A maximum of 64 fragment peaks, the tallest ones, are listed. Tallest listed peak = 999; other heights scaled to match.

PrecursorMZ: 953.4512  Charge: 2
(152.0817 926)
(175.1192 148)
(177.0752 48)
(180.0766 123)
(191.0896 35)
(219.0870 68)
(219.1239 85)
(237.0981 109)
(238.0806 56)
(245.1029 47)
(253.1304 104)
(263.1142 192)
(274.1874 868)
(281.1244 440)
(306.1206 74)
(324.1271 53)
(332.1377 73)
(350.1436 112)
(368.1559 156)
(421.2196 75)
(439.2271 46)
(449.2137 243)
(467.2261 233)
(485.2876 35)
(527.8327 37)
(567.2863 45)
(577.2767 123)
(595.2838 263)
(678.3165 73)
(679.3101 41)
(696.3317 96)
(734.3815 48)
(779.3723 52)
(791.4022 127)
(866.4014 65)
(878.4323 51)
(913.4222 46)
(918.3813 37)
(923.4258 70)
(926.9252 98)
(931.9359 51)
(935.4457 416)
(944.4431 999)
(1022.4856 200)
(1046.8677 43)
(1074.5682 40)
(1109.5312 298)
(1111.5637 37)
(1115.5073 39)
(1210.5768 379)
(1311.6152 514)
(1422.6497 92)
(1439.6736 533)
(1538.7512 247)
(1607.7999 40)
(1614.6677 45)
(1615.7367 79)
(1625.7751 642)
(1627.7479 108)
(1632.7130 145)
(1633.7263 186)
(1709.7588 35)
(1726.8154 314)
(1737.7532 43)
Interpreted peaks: y1 at 175.1192, y2 at 274.1874, y6 at 734.3815, y7 at 791.4022, y8 at 878.4323, y9 at 935.4457, y10 at 1022.4856, y11 at 1109.5312, y12 at 1210.5768, y13 at 1311.6152, y14 at 1439.6736, y15 at 1538.7512, y16 at 1625.7751, y17 at 1726.8154, b1 at 180.0766, b2 at 281.1244, b3 at 368.1559, b4 at 467.2261, b5 at 595.2838, b6 at 696.3317, b11 at 1115.5073, b16 at 1632.7130, b17^2 at 866.4014, y14-NH3 at 1422.6497, b2-H2O at 263.1142, b3-H2O at 350.1436, b4-H2O at 449.2137, b5-H2O at 577.2767, b6-H2O at 678.3165, b6-NH3 at 679.3101, b7-H2O at 779.3723, a1 at 152.0817, a2 at 253.1304, a4 at 439.2271, a5 at 567.2863, parent-H2O^2 at 944.4431, b16 iso1 at 1633.7263
Assignment: (+42.01)-HTSVQTTSSGSGPFTDVR
Chance of being right: 99%
Alternative assignments: none close
Modifications: acetylation on the N-terminus | Elemental formula: C79H124N24O31 | Calculated monoisotopic mass: 1904.8864 Da | Precursor mass error: +0.7 ppm | Backbone bonds with an ion: 14 of 17 | Measured neutral mass: 1904.888 Da | Order not fixed by the main ion series: P13-D16

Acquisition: Organism: Homo sapiens. Digestion: trypsin. The technique used to fragment the peptides was HCD.